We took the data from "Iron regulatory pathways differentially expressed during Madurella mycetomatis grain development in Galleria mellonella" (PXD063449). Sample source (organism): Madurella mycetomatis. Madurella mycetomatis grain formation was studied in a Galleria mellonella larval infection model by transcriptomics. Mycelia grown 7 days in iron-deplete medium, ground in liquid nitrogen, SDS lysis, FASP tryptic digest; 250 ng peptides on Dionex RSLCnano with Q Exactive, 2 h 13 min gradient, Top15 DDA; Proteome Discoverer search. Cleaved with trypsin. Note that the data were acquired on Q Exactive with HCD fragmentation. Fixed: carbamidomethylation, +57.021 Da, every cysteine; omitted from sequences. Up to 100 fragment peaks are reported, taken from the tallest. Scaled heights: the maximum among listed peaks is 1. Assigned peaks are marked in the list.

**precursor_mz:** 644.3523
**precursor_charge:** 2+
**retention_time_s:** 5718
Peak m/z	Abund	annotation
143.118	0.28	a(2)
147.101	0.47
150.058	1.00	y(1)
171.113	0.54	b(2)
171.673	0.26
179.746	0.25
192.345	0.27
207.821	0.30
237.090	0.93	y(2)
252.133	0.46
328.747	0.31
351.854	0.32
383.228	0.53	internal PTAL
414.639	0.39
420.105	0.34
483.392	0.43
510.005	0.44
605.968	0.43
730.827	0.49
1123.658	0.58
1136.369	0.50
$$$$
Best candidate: GLANPTALLLSSM
ID confidence: 65%
Observed mass: 1286.690 Da